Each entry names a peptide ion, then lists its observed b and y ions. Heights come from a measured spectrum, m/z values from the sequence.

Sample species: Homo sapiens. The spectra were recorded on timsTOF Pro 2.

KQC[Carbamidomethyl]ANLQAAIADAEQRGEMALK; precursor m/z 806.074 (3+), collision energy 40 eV
260.197 / 89 = y_2
331.234 / 21 = y_3
422.211 / 67 = b_7++
457.729 / 40 = b_8++
462.274 / 57 = y_4
466.753 / 79 = y_8++
488.229 / 30 = b_4
493.248 / 95 = b_9++
566.793 / 64 = y_10++
602.271 / 56 = b_5
642.822 / 59 = b_12++
659.825 / 33 = y_12++
715.356 / 44 = b_6
716.367 / 31 = y_13++
751.885 / 32 = y_14++
787.404 / 75 = y_15++
843.414 / 79 = b_7
851.433 / 14 = y_16++
913.452 / 89 = b_17++
932.498 / 31 = y_8
964.997 / 59 = y_18++
977.974 / 14 = b_18++
985.488 / 27 = b_9
1000.515 / 57 = y_19++
1079.012 / 54 = b_20++
1080.530 / 93 = y_20++
1132.578 / 16 = y_10
1135.554 / 26 = b_21++
1169.609 / 100 = b_11
1247.605 / 25 = y_11
1318.642 / 32 = y_12
1431.726 / 28 = y_13

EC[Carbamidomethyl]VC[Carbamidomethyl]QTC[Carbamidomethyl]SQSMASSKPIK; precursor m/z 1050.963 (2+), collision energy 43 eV
357.250 / 100 = y_3
572.377 / 28 = y_5
659.409 / 11 = y_6
1323.640 / 26 = y_12
1424.687 / 25 = y_13
1442.517 / 15 = b_12

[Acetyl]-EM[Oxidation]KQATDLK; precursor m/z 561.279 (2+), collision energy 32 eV
260.197 / 44 = y_2
476.271 / 61 = y_4
547.309 / 100 = y_5
575.249 / 54 = b_4
646.286 / 6 = b_5
862.361 / 6 = b_7

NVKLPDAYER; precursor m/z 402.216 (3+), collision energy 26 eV
304.162 / 53 = y_2
342.214 / 33 = b_3
375.674 / 46 = y_6++
432.217 / 8 = y_7++
455.298 / 46 = b_4
467.225 / 20 = y_3
538.262 / 69 = y_4
653.289 / 100 = y_5
667.377 / 50 = b_6
750.342 / 44 = y_6
863.426 / 9 = y_7

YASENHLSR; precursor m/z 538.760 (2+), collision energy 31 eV
235.108 / 18 = b_2
262.151 / 28 = y_2
322.140 / 25 = b_3
375.235 / 59 = y_3
451.182 / 7 = b_4
512.294 / 94 = y_4
626.337 / 100 = y_5
702.284 / 44 = b_6
755.379 / 83 = y_6
815.368 / 19 = b_7
842.411 / 92 = y_7
913.449 / 47 = y_8

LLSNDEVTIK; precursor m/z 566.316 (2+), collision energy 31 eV
361.245 / 100 = y_3
428.250 / 45 = b_4
460.313 / 64 = y_4
589.356 / 84 = y_5
704.383 / 38 = y_6
818.425 / 83 = y_7
905.457 / 78 = y_8
1018.542 / 30 = y_9

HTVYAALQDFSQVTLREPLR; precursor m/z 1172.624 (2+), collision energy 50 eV
338.182 / 100 = b_3
385.256 / 57 = y_3
514.298 / 92 = y_4
999.489 / 95 = b_9
1460.717 / 38 = b_13